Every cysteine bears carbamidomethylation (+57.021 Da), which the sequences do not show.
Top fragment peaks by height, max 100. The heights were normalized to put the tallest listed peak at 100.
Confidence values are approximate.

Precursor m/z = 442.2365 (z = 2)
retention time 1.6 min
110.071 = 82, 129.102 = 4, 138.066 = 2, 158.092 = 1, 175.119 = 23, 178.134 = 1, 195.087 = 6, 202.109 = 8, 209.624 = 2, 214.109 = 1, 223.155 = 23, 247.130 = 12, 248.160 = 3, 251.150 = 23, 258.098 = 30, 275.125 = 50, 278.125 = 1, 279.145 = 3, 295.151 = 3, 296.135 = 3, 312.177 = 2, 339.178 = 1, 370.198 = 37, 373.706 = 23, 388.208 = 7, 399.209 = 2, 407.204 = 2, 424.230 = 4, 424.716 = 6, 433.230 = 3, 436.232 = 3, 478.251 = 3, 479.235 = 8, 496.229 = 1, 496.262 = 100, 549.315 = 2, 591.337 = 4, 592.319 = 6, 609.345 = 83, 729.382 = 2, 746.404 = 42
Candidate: HHLPSHR - 99%
Mods: none
Calculated mass: 882.4573 Da
Mass error: +1.3 ppm
Cleavages seen: 6 of 6
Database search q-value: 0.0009
Protein match: Sarcoplasmic reticulum histidine-rich calcium-binding protein (HRC, P23327)
Organism: Homo sapiens
Interpreted peaks: 110.071: Imm-H, 158.092: y1-NH3, 175.119: y1, 223.155: internal HL-CO, 247.130: a2, 251.150: internal HL, 275.125: b2, 295.151: y2-NH3, 312.177: y2, 370.198: b3-H2O, 373.706: y6^2, 388.208: b3, 399.209: y3, 433.230: p-H2O^2, 478.251: y4-H2O, 479.235: y4-NH3, 496.262: y4, 591.337: y5-H2O, 592.319: y5-NH3, 609.345: y5, 729.382: y6-NH3, 746.404: y6

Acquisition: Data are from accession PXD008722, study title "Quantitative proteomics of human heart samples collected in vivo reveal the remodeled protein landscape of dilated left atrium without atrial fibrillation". The sample comes from Homo sapiens. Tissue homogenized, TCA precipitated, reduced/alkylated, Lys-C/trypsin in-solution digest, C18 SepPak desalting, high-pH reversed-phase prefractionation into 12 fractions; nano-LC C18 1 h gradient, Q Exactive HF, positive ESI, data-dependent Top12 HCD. Conditions of this sample: material: right atrium biopsy; clinical group: mitral valve regurgitation; fraction: 10. The protease here was trypsin. MS2 fragmentation method: HCD.